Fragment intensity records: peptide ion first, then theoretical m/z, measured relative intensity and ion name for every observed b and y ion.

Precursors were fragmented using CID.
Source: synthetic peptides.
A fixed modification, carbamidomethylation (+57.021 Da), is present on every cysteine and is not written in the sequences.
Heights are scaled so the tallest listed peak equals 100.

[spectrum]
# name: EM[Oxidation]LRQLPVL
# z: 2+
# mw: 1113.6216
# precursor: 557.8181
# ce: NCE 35
#M/Z I ion
492.2708 100 b8++
787.4131 72 b6
328.2231 64 y3
442.7366 26 b7++
441.3072 14 y4
838.5509 5 y7
394.2102 3 b6++
546.2704 3 b4
674.3290 3 b5
725.4669 3 y6
983.5342 3 b8
231.1703 2 y2
884.4658 2 b7
277.0853 1 b2
390.1693 1 b3

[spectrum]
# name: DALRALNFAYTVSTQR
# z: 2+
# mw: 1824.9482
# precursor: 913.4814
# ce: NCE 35
#M/Z I ion
855.9680 100 y15++
1370.7063 6 y12
854.4366 5 y7
1186.5851 5 y10
972.5261 4 b9
1072.5422 4 y9
1135.5895 4 b10
1335.7056 4 b12
456.2565 3 b4
491.2572 3 y4
691.3734 3 y6
925.4738 3 y8
1299.6692 3 y11
640.3777 2 b6
754.4206 2 b7
763.9073 2 y13++
820.4493 2 y14++
901.4890 2 b8
1236.6372 2 b11
1651.8439 2 b15
1422.7375 1 b13

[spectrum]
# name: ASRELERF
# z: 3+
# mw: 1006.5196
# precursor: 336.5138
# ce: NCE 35
#M/Z I ion
468.7485 100 y7++
451.2299 36 y3
425.2325 30 y6++
322.1874 16 y2
279.1557 14 b5++
421.7276 10 b7++
166.0863 8 y1
226.1186 7 y3++
282.6606 7 y4++
159.0764 5 b2
444.2201 5 b4
222.6137 4 b4++
315.1775 4 b3
557.3042 2 b5
564.3140 2 y4

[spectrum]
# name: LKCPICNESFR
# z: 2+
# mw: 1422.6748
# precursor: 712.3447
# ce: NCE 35
#M/Z I ion
1022.4724 100 y8
591.7552 63 y9++
1182.5031 52 y9
402.2169 30 b3
655.8026 11 y10++
812.3356 11 y6
242.1863 9 b2
409.2194 6 y3
652.3049 6 y5
511.7398 4 y8++
538.2620 4 y4
925.4196 3 y7
1015.4700 3 b8
612.3538 2 b5
1249.5704 2 b10
443.7173 1 b7++

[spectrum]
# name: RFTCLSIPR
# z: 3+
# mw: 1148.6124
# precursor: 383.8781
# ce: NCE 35
#M/Z I ion
472.2878 100 y4
339.6732 58 b5++
565.2551 49 b4
272.1717 46 y2
283.1312 15 b4++
236.6475 12 y4++
678.3392 12 b5
293.1896 10 y5++
585.3719 9 y5
175.1190 8 y1
439.7313 8 b7++
304.1768 6 b2
373.2049 5 y6++
488.2577 5 b8++
405.2245 3 b3
765.3712 3 b6
136.5895 2 y2++
193.1315 2 y3++
423.7287 2 y7++
497.2629 1 y8++

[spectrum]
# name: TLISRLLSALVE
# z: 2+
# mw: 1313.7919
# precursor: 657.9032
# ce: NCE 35
#M/Z I ion
584.3766 100 b11++
987.5833 100 y9
1100.6674 66 y10
550.8373 52 y10++
534.8424 45 b10++
900.5513 33 y8
797.5244 32 b7
1068.6776 32 b10
518.2820 30 y5
955.5935 27 b9
215.1390 22 b2
328.2231 18 b3
415.2551 17 b4
478.3004 14 b9++
247.1288 12 y2
884.5564 12 b8
431.2500 7 y4
360.2129 6 y3
607.3793 5 y11++
571.3562 4 b5
494.2953 3 y9++
684.4403 3 b6
1167.7460 3 b11
399.2658 2 b7++
450.7793 2 y8++
744.4502 2 y7
342.7238 1 b6++

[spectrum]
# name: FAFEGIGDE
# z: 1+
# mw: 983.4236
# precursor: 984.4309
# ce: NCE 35
#M/Z I ion
665.3293 100 b6
837.3777 70 b8
766.3254 56 y7
619.2570 52 y6
490.2144 44 y5
552.2453 18 b5
722.3508 14 b7
495.2238 13 b4
433.1929 8 y4
320.1089 2 y3
366.1812 2 b3

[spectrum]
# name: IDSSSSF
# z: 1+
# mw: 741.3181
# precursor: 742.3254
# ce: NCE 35
#M/Z I ion
577.2464 100 b6
514.2144 47 y5
490.2144 44 b5
403.1823 22 b4
340.1503 18 y3
316.1503 14 b3
427.1823 14 y4
253.1183 13 y2
629.2413 4 y6
229.1183 3 b2

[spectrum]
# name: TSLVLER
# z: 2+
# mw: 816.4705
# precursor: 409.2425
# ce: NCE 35
#M/Z I ion
629.3981 100 y5
516.3140 78 y4
417.2456 74 y3
189.0870 37 b2
401.2395 29 b4
302.1711 19 b3
315.2027 16 y5++
304.1616 15 y2
175.1190 10 y1
514.3235 9 b5
716.4301 5 y6
643.3661 2 b6
358.7187 1 y6++

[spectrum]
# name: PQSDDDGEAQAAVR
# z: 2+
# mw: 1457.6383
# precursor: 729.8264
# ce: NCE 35
#M/Z I ion
1233.5342 100 y12
801.4213 72 y8
916.4483 50 y9
615.3573 35 y6
658.2314 33 b6
1031.4752 31 y10
543.2045 27 b5
416.2616 17 y4
544.3202 17 y5
1146.5022 17 y11
428.1776 15 b4
226.1186 14 b2
345.2245 9 y3
844.2955 8 b8
1284.5338 7 b13
313.1506 6 b3
744.3999 6 y7
681.3000 5 y13++
1043.3912 5 b10
274.1874 4 y2
915.3326 4 b9
1114.4283 4 b11
1185.4655 4 b12
1361.5928 2 y13

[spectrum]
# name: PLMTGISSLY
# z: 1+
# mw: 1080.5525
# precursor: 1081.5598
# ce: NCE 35
#M/Z I ion
900.4859 100 b9
613.3378 69 b6
787.4019 46 b8
700.3698 40 b7
500.2537 21 b5
740.3825 21 y7
871.4230 15 y8
443.2323 12 b4
639.3348 8 y6
342.1846 6 b3
582.3134 6 y5
469.2293 4 y4